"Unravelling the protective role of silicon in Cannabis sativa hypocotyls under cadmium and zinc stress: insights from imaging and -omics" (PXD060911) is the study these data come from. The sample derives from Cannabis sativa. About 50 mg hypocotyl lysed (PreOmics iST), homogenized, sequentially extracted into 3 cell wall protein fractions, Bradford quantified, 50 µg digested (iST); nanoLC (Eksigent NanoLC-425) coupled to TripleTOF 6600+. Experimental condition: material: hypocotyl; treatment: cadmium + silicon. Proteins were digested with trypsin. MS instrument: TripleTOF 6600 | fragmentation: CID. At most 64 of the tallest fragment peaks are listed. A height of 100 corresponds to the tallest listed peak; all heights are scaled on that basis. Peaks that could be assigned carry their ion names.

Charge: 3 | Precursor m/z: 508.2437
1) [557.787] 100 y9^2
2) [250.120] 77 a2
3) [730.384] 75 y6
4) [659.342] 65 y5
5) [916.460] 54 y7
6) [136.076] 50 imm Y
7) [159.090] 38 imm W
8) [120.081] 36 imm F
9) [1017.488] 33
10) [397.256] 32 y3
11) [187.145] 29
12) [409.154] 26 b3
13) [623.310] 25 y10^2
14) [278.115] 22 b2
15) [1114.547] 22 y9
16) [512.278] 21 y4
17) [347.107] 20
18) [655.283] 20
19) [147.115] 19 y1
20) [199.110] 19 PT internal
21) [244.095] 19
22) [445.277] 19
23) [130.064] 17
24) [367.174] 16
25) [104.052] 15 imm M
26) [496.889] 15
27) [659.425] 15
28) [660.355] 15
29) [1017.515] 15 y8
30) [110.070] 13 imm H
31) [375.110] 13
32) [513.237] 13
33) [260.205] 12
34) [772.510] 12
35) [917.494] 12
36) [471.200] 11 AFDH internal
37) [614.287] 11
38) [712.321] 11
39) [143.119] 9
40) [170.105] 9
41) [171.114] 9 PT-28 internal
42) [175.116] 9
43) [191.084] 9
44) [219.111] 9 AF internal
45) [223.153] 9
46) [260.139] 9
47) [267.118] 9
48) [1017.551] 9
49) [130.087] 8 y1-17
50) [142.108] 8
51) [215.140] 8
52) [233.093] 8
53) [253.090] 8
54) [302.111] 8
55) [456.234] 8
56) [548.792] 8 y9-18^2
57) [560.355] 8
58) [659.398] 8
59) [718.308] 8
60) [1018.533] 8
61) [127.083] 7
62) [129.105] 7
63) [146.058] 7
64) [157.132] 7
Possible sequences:
#1 NYMPTWAFDHIK - almost certain, 99%
Mods: none
Theoretical neutral mass: 1521.7075 Da
Precursor error: +1.2 ppm
Intensity explained: 62%
Bonds covered: 9 of 11
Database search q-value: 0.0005
From protein: Xyloglucan endotransglucosylase/hydrolase (LOC115712815, A0A803PC13)
Organism: Cannabis sativa
Order not shown by the fragments: N1-Y2, H10-I11